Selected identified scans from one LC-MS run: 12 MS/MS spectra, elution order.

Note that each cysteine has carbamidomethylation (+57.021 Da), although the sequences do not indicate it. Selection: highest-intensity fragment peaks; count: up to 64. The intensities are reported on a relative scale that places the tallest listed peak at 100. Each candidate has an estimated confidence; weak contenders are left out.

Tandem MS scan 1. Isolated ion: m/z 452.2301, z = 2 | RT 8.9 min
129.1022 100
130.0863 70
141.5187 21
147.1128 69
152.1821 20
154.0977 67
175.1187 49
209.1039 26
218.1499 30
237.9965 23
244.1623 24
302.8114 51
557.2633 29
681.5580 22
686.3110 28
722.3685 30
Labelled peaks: 147.1128 = y1 +K; 218.1499 = y2 +A; 557.2633 = b5; 686.3110 = b6 +E; 129.1022 = y1-H2O; 130.0863 = y1-NH3
Potential peptides:
1. GRDLDEAK (90%)
Molecular formula: C36H62N12O15
Bonds covered: 3 of 7
Measured neutral mass: 902.446 Da

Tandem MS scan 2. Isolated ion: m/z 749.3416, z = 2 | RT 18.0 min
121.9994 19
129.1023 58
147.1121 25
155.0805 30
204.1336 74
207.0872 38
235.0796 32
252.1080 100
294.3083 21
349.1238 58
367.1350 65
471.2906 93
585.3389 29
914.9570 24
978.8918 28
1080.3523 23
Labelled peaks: 147.1121 = y1 +K; 204.1336 = y2 +G; 471.2906 = y5 +PGI; 585.3389 = y6 +N; 252.1080 = b2 +HN; 367.1350 = b3 +D; 129.1023 = y1-H2O; 235.0796 = b2-NH3; 349.1238 = b3-H2O; 155.0805 = internal PG
Potential peptides:
1. HNDPTNSM(+15.99)NPGIGK (90%)
Molecular formula: C60H96N20O23S
Bonds covered: 6 of 13
Measured neutral mass: 1496.669 Da

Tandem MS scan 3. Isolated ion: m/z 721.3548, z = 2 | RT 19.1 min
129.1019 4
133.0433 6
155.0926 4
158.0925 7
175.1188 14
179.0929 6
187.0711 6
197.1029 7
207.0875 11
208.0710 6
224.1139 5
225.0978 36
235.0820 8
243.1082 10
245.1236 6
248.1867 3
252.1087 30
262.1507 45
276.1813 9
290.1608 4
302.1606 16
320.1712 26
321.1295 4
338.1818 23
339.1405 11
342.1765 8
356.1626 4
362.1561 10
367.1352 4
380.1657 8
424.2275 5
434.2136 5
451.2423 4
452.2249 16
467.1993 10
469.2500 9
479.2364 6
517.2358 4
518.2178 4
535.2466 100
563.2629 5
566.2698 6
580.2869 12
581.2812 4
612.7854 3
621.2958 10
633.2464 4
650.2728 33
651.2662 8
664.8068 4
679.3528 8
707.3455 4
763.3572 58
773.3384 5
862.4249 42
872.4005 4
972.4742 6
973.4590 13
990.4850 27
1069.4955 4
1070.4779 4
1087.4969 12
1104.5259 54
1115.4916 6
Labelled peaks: 175.1188 = y1 +R; 262.1507 = y2 +S; 535.2466 = y5 +GSE; 650.2728 = y6 +D; 763.3572 = y7 +I; 862.4249 = y8 +V; 990.4850 = y9 +Q; 1104.5259 = y10 +N; 621.2958 = y11++ +H; 664.8068 = y12++ +S; 338.1818 = b3 +ISH; 452.2249 = b4 +N; 580.2869 = b5 +Q; 679.3528 = b6 +V; 158.0925 = y1-NH3; 245.1236 = y2-NH3; 517.2358 = y5-H2O; 518.2178 = y5-NH3; 633.2464 = y6-NH3; 972.4742 = y9-H2O; 973.4590 = y9-NH3; 1087.4969 = y10-NH3; 612.7854 = y11-NH3++; 320.1712 = b3-H2O; 434.2136 = b4-H2O; 424.2275 = a4; 197.1029 = internal SH-CO; 207.0875 = internal SH-H2O; 224.1139 = internal HN-CO; 225.0978 = internal SH; 243.1082 = internal NQ; 252.1087 = internal HN; 321.1295 = internal SHN-H2O; 339.1405 = internal SHN; 342.1765 = internal NQV; 380.1657 = internal HNQ; 467.1993 = internal SHNQ; 479.2364 = internal HNQV
Potential peptides:
1. ISHNQVIDGSESR (99%)
Molecular formula: C58H96N20O23
Bonds covered: 10 of 12
Measured neutral mass: 1440.695 Da

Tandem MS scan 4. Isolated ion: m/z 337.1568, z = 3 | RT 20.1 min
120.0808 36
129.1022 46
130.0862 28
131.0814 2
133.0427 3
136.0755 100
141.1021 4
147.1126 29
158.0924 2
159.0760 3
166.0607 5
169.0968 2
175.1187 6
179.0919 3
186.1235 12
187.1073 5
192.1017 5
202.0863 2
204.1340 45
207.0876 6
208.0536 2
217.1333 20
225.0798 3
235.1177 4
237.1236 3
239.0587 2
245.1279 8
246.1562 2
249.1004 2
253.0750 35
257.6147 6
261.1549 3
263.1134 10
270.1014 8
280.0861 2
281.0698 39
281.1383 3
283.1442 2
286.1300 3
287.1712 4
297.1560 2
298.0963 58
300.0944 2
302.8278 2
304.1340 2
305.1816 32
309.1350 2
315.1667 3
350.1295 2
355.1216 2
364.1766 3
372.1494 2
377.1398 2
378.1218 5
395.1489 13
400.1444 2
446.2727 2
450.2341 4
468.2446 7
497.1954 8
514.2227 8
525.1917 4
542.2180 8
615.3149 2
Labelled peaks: 147.1126 = y1 +K; 204.1340 = y2 +G; 305.1816 = y3 +T; 468.2446 = y4 +Y; 615.3149 = y5 +F; 298.0963 = b2 +CH; 395.1489 = b3 +P; 542.2180 = b4 +F; 129.1022 = y1-H2O; 130.0862 = y1-NH3; 186.1235 = y2-H2O; 187.1073 = y2-NH3; 287.1712 = y3-H2O; 450.2341 = y4-H2O; 280.0861 = b2-H2O; 377.1398 = b3-H2O; 133.0427 = a1; 270.1014 = a2; 514.2227 = a4; 131.0814 = internal TG-CO; 159.0760 = internal TG; 217.1333 = internal PF-CO; 235.1177 = internal HP; 245.1279 = internal PF; 120.0808 = imm(F); 136.0755 = imm(Y)
Potential peptides:
1. CHPFYTGK (99%)
Molecular formula: C46H64N12O12S
Bonds covered: 6 of 7
Measured neutral mass: 1008.449 Da

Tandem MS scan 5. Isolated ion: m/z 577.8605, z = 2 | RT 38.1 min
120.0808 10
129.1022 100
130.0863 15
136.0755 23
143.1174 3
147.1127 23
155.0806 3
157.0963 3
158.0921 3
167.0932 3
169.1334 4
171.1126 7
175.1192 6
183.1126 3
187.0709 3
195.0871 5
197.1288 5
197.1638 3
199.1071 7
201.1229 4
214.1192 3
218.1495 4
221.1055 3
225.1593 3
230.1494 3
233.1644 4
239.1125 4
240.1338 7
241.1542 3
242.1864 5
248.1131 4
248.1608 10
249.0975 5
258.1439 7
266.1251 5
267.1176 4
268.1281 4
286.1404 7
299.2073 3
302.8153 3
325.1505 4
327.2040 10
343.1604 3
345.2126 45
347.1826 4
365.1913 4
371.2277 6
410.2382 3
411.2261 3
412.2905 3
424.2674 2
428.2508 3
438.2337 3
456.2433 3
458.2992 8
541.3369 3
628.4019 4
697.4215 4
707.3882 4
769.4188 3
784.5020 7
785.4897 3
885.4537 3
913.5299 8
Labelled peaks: 147.1127 = y1 +K; 248.1608 = y2 +T; 345.2126 = y3 +P; 458.2992 = y4 +L; 628.4019 = y6 +GL; 784.5020 = y8 +GV; 913.5299 = y9 +E; 242.1864 = b2 +LK; 371.2277 = b3 +E; 428.2508 = b4 +G; 697.4215 = b7 +VGL; 129.1022 = y1-H2O; 130.0863 = y1-NH3; 230.1494 = y2-H2O; 327.2040 = y3-H2O; 225.1593 = b2-NH3; 410.2382 = b4-H2O; 411.2261 = b4-NH3; 214.1192 = internal GVG; 268.1281 = internal EGV-H2O; 286.1404 = internal EGV; 343.1604 = internal EGVG
Potential peptides:
1. LKEGVGLLPTK (99%)
Molecular formula: C53H95N13O15
Bonds covered: 8 of 10
Measured neutral mass: 1153.706 Da

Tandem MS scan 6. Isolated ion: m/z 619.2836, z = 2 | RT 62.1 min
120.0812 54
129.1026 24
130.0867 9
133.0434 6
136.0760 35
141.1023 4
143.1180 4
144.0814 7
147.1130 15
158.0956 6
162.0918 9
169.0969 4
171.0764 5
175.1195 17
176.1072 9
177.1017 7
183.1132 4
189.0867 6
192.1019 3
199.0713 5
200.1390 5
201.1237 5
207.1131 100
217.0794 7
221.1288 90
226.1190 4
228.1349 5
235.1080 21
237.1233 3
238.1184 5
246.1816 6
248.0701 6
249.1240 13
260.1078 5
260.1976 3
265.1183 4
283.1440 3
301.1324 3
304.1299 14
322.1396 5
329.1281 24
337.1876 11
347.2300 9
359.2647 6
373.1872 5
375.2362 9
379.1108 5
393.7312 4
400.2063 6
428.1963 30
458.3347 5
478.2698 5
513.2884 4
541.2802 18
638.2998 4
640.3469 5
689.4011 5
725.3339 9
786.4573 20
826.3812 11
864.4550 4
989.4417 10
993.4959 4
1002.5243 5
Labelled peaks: 147.1130 = y1 +K; 260.1976 = y2 +L; 347.2300 = y3 +S; 478.2698 = y4 +M; 638.2998 = y5 +C; 725.3339 = y6 +S; 826.3812 = y7 +T; 989.4417 = y8 +Y; 249.1240 = b2 +TF; 129.1026 = y1-H2O; 130.0867 = y1-NH3; 221.1288 = a2; 379.1108 = internal SCM; 120.0812 = imm(F); 133.0434 = imm(C(cam)); 136.0760 = imm(Y)
Potential peptides:
1. TFYTSCMSLK (99%)
Molecular formula: C54H84N12O17S2
Bonds covered: 8 of 9
Measured neutral mass: 1236.553 Da

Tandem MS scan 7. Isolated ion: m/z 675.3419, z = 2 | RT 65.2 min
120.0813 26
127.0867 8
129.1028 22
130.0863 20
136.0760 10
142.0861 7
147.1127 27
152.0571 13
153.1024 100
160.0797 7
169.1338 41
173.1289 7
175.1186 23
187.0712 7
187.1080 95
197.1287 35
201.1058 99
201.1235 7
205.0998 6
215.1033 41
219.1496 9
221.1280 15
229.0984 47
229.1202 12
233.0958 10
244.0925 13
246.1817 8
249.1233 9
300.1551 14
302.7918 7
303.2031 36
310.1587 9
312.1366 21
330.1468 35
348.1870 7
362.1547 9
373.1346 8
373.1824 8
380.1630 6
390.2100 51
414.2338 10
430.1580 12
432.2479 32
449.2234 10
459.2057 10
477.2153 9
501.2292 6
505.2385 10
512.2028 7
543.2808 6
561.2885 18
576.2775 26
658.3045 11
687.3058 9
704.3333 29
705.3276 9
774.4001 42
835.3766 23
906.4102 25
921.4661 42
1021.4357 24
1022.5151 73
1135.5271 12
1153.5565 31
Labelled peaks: 147.1127 = y1 +K; 246.1817 = y2 +V; 303.2031 = y3 +G; 432.2479 = y4 +E; 561.2885 = y5 +E; 774.4001 = y7 +VN; 921.4661 = y8 +F; 1022.5151 = y9 +T; 1153.5565 = y10 +M; 197.1287 = b2 +VP; 129.1028 = y1-H2O; 130.0863 = y1-NH3; 414.2338 = y4-H2O; 543.2808 = y5-H2O; 658.3045 = y6-NH3; 310.1587 = b3-H2O; 169.1338 = a2; 312.1366 = internal PMT-H2O; 330.1468 = internal PMT; 362.1547 = internal MTF-H2O; 373.1346 = internal NEE; 380.1630 = internal MTF; 430.1580 = internal NEEG; 477.2153 = internal PMTF; 120.0813 = imm(F)
Potential peptides:
1. VPMTFVNEEGVK (99%)
Molecular formula: C60H96N14O19S
Bonds covered: 9 of 11
Measured neutral mass: 1348.669 Da

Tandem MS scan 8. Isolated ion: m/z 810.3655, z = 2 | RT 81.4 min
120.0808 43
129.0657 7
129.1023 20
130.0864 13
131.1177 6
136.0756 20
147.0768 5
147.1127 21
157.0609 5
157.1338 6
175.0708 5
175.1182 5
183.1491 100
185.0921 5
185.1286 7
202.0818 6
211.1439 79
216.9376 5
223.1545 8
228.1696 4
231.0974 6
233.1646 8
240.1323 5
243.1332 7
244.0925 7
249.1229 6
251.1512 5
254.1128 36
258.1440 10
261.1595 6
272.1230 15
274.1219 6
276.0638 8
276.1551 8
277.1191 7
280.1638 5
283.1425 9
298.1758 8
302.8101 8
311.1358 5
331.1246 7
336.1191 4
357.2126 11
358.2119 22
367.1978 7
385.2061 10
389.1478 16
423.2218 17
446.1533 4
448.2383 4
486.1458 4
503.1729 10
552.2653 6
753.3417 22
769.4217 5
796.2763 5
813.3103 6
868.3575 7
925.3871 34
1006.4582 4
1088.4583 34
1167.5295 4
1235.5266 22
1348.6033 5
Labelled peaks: 147.1127 = y1 +K; 276.1551 = y2 +E; 423.2218 = y3 +F; 552.2653 = y4 +E; 753.3417 = y6 +SN; 868.3575 = y7 +D; 925.3871 = y8 +G; 1088.4583 = y9 +Y; 1235.5266 = y10 +F; 1348.6033 = y11 +L; 175.0708 = b2 +SS; 272.1230 = b3 +P; 385.2061 = b4 +L; 129.1023 = y1-H2O; 130.0864 = y1-NH3; 258.1440 = y2-H2O; 157.0609 = b2-H2O; 254.1128 = b3-H2O; 367.1978 = b4-H2O; 147.0768 = a2; 357.2126 = a4; 183.1491 = internal PL-CO; 185.0921 = internal SP; 202.0818 = internal SN; 211.1439 = internal PL; 233.1646 = internal LF-CO; 244.0925 = internal NE; 249.1229 = internal EF-CO; 261.1595 = internal LF; 277.1191 = internal EF; 280.1638 = internal SPL-H2O; 283.1425 = internal FY-CO; 298.1758 = internal SPL; 311.1358 = internal FY; 331.1246 = internal SNE; 336.1191 = internal YGD; 358.2119 = internal PLF; 446.1533 = internal DSNE; 120.0808 = imm(F); 136.0756 = imm(Y)
Potential peptides:
1. SSPLFYGDSNEFEK (99%)
Molecular formula: C73H102N16O26
Bonds covered: 11 of 13
Measured neutral mass: 1618.716 Da

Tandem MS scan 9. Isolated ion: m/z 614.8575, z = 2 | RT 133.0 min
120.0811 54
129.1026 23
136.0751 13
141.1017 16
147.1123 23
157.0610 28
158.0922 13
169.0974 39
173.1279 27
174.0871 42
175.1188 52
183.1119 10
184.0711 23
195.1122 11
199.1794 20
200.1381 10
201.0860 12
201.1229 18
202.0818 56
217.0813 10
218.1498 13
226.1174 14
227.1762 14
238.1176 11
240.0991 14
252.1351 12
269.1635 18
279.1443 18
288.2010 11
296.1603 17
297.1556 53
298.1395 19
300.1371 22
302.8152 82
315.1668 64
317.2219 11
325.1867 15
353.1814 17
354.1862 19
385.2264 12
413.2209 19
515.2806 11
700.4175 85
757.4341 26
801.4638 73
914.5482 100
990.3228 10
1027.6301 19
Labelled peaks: 175.1188 = y1 +R; 288.2010 = y2 +L; 700.4175 = y6; 801.4638 = y7 +T; 914.5482 = y8 +I; 1027.6301 = y9 +I; 202.0818 = b2 +NS; 315.1668 = b3 +I; 158.0922 = y1-NH3; 184.0711 = b2-H2O; 297.1556 = b3-H2O; 298.1395 = b3-NH3; 174.0871 = a2; 141.1017 = internal PA-CO; 169.0974 = internal PA; 173.1279 = internal SI-CO; 183.1119 = internal SI-H2O; 199.1794 = internal II-CO; 201.1229 = internal SI; 227.1762 = internal II; 300.1371 = internal PAM; 413.2209 = internal PAML
Potential peptides:
1. NSIITPAMLLR (99%)
Molecular formula: C54H97N15O15S
Bonds covered: 6 of 10
Measured neutral mass: 1227.700 Da

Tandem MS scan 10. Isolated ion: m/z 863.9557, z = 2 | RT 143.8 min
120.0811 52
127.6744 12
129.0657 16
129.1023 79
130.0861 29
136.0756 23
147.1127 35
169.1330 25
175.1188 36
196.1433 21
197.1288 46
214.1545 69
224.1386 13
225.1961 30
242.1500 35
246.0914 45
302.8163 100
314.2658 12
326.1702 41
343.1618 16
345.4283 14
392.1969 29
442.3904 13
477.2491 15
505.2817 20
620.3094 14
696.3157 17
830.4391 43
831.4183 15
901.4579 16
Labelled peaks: 147.1127 = y1 +K; 392.1969 = y3 +NM; 505.2817 = y4 +I; 620.3094 = y5 +D; 830.4391 = y7 +PL; 242.1500 = b2 +QI; 129.1023 = y1-H2O; 130.0861 = y1-NH3; 224.1386 = b2-H2O; 696.3157 = b6-NH3; 214.1545 = a2; 326.1702 = internal PLD; 343.1618 = internal LDN
Potential peptides:
1. QILDNELAPLDINMK (90%)
Molecular formula: C75H127N19O25S
Bonds covered: 6 of 14
Measured neutral mass: 1725.897 Da

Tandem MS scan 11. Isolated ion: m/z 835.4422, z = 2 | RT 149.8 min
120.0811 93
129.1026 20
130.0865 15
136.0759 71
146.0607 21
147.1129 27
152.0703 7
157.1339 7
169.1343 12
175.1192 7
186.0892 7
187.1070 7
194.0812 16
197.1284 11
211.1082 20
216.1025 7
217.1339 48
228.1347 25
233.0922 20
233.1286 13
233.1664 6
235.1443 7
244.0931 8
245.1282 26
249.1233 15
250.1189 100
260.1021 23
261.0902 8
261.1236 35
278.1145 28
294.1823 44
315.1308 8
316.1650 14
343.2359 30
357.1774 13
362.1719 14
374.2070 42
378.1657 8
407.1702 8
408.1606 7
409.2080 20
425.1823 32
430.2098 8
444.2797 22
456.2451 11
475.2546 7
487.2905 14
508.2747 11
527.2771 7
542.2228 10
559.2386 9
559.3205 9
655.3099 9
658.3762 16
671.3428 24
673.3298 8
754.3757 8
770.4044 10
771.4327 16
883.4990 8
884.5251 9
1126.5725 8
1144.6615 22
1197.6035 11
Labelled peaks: 147.1129 = y1 +K; 343.2359 = y3 +PV; 444.2797 = y4 +T; 658.3762 = y6 +VD; 1144.6615 = y10; 278.1145 = b2 +NY; 425.1823 = b3 +F; 129.1026 = y1-H2O; 130.0865 = y1-NH3; 260.1021 = b2-H2O; 261.0902 = b2-NH3; 407.1702 = b3-H2O; 408.1606 = b3-NH3; 250.1189 = a2; 169.1343 = internal PV-CO; 197.1284 = internal PV; 233.1286 = internal PY-CO; 249.1233 = internal FT; 261.1236 = internal PY; 362.1719 = internal TPY; 374.2070 = internal PYI; 475.2546 = internal TPYI; 487.2905 = internal PYII; 120.0811 = imm(F); 136.0759 = imm(Y)
Potential peptides:
1. NYFTPYIIVDTPVK (99%)
Molecular formula: C81H120N16O22
Bonds covered: 7 of 13
Measured neutral mass: 1668.870 Da
Probable co-eluting peptide: VQPFANELVYVDFK (2+, m/z 834.94): 228.1347 = b2; 294.1823 = y2; 409.2080 = y3; 508.2747 = y4; 671.3428 = y5; 770.4044 = y6; 883.4990 = y7; 1126.5725 = y9

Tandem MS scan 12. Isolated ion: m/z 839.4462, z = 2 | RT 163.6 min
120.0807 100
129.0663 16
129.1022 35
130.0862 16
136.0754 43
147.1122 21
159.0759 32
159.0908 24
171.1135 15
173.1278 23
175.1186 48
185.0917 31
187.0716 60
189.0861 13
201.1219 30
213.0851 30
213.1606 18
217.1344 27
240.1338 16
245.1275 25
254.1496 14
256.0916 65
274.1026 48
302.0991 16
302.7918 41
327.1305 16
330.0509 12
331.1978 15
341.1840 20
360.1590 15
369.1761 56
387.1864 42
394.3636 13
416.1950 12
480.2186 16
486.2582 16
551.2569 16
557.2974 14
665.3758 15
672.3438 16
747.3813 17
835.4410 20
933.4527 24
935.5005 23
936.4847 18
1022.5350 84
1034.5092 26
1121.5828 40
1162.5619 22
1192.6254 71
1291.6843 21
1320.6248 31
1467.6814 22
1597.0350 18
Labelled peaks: 175.1186 = y1 +R; 480.2186 = y4 +SMS; 551.2569 = y5 +A; 935.5005 = y9; 1022.5350 = y10 +S; 1121.5828 = y11 +V; 1192.6254 = y12 +A; 1291.6843 = y13 +V; 187.0716 = b2 +DA; 274.1026 = b3 +S; 387.1864 = b4 +L; 486.2582 = b5 +V; 557.2974 = b6 +A; 245.1275 = y2-NH3; 256.0916 = b3-H2O; 369.1761 = b4-H2O; 159.0759 = a2; 171.1135 = internal VA; 173.1278 = internal SL-CO; 189.0861 = internal ST; 201.1219 = internal SL; 213.1606 = internal LV
Potential peptides:
1. DASLVAVSTGLLASMSR (99%)
Molecular formula: C70H124N20O25S
Bonds covered: 10 of 16
Measured neutral mass: 1676.878 Da
Probable co-eluting peptide: DPFGTQTWYYVFR (2+, m/z 840.40): 213.0851 = b2; 747.3813 = y5; 933.4527 = y6; 1034.5092 = y7; 1162.5619 = y8; 1320.6248 = y10

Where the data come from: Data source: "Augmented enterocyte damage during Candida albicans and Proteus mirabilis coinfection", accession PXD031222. Organisms in this study: Candida albicans and Proteus mirabilis HI4320. Recorded for this sample: strain: HI4320; medium: KBM cell culture medium; treatment: none (unconditioned medium); time: 5 h. Protein digestion was performed with trypsin. The data come from Q Exactive HF.